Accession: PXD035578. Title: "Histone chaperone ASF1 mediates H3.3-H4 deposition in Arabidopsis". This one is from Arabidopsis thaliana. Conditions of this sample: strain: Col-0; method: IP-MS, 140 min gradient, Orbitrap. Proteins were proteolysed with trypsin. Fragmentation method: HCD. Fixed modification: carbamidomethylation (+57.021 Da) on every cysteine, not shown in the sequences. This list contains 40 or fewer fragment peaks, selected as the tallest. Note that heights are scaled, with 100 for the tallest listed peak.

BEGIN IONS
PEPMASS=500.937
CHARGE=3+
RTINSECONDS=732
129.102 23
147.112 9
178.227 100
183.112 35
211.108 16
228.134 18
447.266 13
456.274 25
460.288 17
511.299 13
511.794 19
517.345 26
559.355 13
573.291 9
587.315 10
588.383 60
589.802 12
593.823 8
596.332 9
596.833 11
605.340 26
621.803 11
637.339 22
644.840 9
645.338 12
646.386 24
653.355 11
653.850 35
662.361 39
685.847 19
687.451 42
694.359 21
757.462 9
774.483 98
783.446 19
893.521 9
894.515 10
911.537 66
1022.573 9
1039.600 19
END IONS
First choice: LNSM[Oxidation]QHSVATLRK (0.99)
Calculated mass: 1499.7878 Da
Observed mass: 1499.789 Da
Identified fragments:
774.483	y7
911.537	y8
588.383	y5
687.451	y6
662.361	y12-CH4SO^2+
605.340	y11-CH4SO^2+
517.345	y4
456.274	y8^2+
129.102	y1-H2O
637.339	y11^2+
694.359	y12^2+
1039.600	y9
511.794	y9-NH3^2+
685.847	y12-NH3^2+
228.134	b2
211.108	b2-NH3
447.266	y8-H2O^2+
511.299	y9-H2O^2+
894.515	y8-NH3
147.112	y1
757.462	y7-NH3
1022.573	y9-NH3
593.823	y10^2+